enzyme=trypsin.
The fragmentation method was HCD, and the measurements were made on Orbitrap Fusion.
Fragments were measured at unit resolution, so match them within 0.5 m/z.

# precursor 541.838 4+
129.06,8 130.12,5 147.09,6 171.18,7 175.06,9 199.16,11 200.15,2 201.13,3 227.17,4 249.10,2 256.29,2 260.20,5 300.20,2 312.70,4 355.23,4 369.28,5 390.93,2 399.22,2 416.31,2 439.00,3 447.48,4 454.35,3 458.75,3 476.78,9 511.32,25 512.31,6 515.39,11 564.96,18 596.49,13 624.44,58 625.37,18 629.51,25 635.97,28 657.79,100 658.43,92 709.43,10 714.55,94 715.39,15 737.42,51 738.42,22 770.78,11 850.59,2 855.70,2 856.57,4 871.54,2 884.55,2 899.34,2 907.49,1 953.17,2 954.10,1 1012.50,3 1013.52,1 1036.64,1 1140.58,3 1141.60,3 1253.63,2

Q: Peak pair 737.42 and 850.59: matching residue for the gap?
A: Observed difference: 113.17. Matching residue: leucine or isoleucine (L/I). Residue mass: 113.08.

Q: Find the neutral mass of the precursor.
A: Mass (neutral) 2163.323 Da, computed as (m/z − 1.00728) × 4.

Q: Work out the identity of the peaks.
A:
147.09 → y1+
260.20 → y2+
199.16 → y3++
624.44 → y5+
312.70 → y5++
737.42 → y6+
850.59 → y7+
657.79 → b12++
714.55 → b13++
953.17 → b17++
635.97 → b17+++
476.78 → b13+++ or y8++
770.78 → b14++ or y14-NH3++
738.42 → y6+ M+1

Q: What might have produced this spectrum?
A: RPKPEGHLKLGTILKVHIK
Probability correct: 90%